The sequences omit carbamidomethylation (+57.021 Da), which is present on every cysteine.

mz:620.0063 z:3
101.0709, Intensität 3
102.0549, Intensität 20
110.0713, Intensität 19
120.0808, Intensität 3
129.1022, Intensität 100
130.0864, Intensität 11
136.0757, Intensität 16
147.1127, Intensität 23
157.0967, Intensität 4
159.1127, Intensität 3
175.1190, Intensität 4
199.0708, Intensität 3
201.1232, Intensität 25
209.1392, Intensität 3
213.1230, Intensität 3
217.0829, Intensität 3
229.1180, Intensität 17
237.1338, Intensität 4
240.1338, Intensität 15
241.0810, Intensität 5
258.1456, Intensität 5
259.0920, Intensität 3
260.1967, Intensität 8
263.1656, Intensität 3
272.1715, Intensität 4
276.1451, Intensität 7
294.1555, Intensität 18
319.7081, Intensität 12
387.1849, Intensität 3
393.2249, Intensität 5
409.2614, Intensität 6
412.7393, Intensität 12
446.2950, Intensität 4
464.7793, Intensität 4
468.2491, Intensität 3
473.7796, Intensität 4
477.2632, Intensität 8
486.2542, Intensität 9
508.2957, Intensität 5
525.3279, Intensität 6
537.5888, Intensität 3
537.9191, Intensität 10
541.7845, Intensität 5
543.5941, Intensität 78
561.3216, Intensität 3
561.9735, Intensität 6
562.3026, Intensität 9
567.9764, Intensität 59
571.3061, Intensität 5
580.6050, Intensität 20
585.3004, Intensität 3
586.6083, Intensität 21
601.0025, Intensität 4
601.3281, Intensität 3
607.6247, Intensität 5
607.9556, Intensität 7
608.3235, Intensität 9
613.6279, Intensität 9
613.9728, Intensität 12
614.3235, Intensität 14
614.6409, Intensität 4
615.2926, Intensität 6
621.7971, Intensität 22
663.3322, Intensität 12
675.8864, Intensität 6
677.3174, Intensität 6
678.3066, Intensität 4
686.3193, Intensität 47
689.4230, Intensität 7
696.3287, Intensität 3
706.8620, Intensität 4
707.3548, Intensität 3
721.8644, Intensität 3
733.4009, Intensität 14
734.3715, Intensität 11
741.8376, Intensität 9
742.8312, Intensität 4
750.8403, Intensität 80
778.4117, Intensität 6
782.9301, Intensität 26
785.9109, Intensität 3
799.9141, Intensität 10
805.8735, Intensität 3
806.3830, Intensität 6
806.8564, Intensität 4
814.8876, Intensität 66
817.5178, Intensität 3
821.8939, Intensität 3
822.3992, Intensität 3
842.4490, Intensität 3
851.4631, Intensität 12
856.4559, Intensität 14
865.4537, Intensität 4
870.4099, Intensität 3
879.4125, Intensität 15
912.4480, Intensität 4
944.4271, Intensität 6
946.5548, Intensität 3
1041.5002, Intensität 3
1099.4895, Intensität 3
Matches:
1. GVHVDKFEEKKDSVLK (very strong, 99%)
Mods: none; Precursor mass error: -1.4 ppm; Share of listed intensity explained: 37%; Cleavages seen: 12 of 15; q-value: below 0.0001; Order taken from the database: K6-E8, S13-V14
Fragment matches: imm. E 102.0549, imm. H 110.0713, imm. F 120.0808, a2 129.1022, y1-NH3 130.0864, y1 147.1127, b2 157.0967, y2 260.1967, b3-H2O 276.1451, b3 294.1555, int(EEK) 387.1849, b4 393.2249, y7(2+) 409.2614, y4 446.2950, y8-H2O(2+) 464.7793, y8(2+) 473.7796, y5 561.3216, y14(3+) 567.9764, b10(2+) 585.3004, y15(3+) 601.0025, precursor-NH3(3+) 614.3235, y11(2+) 675.8864, y6 689.4230, b12(2+) 706.8620, y12(2+) 733.4009, y13(2+) 782.9301, b14(2+) 799.9141, y7 817.5178, y14-H2O(2+) 842.4490, y14(2+) 851.4631, b15(2+) 856.4559, b8 912.4480, y8 946.5548, b9 1041.5002

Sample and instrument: The sample: material: tempeh; extract: SDS lysate, S-Trap tryptic peptides. Protease: trypsin. Tandem mass spectra were obtained on Orbitrap Exploris 480 by means of HCD fragmentation.